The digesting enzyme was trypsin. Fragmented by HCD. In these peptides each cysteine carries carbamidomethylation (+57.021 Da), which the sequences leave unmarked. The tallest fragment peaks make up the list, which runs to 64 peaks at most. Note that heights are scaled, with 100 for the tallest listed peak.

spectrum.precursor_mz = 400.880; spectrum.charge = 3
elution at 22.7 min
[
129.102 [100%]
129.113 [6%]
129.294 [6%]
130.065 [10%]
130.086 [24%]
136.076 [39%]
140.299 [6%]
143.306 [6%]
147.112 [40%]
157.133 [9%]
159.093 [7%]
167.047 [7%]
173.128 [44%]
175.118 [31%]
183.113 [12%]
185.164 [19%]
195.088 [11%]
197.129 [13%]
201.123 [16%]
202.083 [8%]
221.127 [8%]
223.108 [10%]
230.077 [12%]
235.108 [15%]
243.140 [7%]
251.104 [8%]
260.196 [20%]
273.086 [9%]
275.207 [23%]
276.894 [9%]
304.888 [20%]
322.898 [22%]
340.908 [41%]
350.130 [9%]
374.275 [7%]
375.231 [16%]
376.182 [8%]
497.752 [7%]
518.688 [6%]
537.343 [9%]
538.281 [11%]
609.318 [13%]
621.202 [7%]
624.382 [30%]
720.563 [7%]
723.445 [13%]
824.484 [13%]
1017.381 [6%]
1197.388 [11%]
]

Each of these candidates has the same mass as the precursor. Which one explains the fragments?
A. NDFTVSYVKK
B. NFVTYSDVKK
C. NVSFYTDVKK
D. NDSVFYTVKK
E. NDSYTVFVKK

Best fit: A

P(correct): 0.99
Identified fragments: {"y1": 147.112, "y2": 275.207, "y3": 374.275, "y4": 537.343, "y5": 624.382, "y6": 723.445, "y7": 824.484, "b2": 230.077, "y1-H2O": 129.102, "y1-NH3": 130.086, "a2": 202.083, "Imm-Y": 136.076}